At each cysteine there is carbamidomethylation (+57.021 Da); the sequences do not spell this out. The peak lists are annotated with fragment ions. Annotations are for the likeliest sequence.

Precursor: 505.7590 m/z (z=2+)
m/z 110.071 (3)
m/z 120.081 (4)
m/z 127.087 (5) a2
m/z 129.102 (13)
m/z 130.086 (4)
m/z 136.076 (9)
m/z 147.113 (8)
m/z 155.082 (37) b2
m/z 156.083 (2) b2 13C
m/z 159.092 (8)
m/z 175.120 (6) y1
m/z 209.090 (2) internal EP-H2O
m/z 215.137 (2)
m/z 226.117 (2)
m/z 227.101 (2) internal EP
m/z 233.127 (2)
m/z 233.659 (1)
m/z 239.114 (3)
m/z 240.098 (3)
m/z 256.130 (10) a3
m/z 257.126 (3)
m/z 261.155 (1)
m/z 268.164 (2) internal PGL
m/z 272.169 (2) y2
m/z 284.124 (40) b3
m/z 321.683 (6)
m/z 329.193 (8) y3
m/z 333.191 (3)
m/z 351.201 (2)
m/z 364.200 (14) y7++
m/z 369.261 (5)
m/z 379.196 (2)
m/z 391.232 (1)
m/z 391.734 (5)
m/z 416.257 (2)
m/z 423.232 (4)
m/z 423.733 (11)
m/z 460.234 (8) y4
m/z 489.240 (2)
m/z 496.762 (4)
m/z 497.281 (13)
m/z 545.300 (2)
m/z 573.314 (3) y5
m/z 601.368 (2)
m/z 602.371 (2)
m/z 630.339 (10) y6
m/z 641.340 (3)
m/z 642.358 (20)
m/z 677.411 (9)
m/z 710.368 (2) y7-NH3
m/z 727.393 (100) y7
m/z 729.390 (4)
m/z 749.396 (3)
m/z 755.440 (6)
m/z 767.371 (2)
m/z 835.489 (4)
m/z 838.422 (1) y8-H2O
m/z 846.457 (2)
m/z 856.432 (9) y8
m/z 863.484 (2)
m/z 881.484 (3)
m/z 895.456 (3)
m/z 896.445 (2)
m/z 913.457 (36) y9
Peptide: PGEPGLMGPR (prob. 99%)
Molecular formula: C43H71N13O13S; Calculated monoisotopic mass: 1009.5015 Da; Share of listed intensity explained: 60%; Neutral mass: 1009.503 Da; Residues the ladder does not order: none

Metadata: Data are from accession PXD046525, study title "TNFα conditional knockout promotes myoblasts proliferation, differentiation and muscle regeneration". This one is from Mus musculus. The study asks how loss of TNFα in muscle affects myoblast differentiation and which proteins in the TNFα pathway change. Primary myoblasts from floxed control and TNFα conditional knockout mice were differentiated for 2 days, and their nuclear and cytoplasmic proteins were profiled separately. Experimental condition: material: primary myoblasts; genotype: floxed control (Tnf flox); time: 2 days differentiation; extract: nuclear protein fraction. Digestion of the proteins employed trypsin. Which instrument and fragmentation? Orbitrap Exploris 480 and HCD.